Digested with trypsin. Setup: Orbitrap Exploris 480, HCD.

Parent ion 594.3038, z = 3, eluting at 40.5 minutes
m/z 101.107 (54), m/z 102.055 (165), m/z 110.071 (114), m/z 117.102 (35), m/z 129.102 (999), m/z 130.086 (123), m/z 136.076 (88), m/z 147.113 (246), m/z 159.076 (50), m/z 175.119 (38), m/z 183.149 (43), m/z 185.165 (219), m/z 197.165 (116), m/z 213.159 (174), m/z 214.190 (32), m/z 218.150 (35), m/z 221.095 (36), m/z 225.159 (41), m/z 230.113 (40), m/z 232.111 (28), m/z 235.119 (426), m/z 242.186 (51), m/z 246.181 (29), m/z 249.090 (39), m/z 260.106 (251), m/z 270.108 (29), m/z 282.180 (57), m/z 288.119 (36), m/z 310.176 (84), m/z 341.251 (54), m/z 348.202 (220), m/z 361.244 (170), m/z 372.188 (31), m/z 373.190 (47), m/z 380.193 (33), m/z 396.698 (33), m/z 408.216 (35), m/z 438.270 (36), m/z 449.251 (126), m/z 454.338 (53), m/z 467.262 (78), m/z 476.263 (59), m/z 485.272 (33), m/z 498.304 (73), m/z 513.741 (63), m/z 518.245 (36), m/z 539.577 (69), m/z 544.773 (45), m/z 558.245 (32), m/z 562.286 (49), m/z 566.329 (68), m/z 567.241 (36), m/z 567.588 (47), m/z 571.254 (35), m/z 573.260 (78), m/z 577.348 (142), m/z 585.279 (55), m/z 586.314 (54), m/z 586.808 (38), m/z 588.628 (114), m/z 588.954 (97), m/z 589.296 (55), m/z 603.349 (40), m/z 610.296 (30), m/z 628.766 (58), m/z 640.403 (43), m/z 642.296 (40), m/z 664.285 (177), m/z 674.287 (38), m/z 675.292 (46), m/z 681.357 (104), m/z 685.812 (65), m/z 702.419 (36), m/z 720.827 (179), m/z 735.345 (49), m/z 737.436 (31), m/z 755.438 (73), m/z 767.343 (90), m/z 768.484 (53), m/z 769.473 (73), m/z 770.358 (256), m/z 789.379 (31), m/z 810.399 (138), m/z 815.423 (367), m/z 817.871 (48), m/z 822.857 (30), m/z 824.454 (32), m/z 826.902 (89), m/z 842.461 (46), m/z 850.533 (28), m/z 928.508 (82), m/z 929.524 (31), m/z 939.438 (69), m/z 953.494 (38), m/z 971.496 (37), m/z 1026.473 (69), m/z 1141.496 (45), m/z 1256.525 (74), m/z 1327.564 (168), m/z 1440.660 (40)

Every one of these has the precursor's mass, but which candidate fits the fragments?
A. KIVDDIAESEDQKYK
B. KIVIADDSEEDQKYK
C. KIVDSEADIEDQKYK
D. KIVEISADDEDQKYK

Candidate B. Matched b and y ions stand at 16 for A, 24 for B, 13 for C and 13 for D.

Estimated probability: 99%
Peaks accounted for:
101.107 → a1
102.055 → Imm-E
129.102 → y1-H2O
130.086 → y1-NH3
136.076 → Imm-Y
147.113 → y1
214.190 → a2
225.159 → b2-NH3
242.186 → b2
310.176 → y2
341.251 → b3
396.698 → y6-H2O++
438.270 → y3
454.338 → b4
513.741 → y8++
566.329 → y4
571.254 → y9++
588.628 → prec-NH3+++
628.766 → y10++
640.403 → b6
664.285 → y11++
681.357 → y5
720.827 → y12++
770.358 → y13++
810.399 → y6
824.454 → b8-H2O
826.902 → y14++
842.461 → b8
939.438 → y7
953.494 → b9-H2O
971.496 → b9
1026.473 → y8
1141.496 → y9
1256.525 → y10
1327.564 → y11
Probably co-isolated: SAAAALVGAEKAK, charge 2, m/z 593.84; its peaks: b2 159.076, y2 218.150, b3 230.113, b5 372.188, b6 485.272, y6 603.349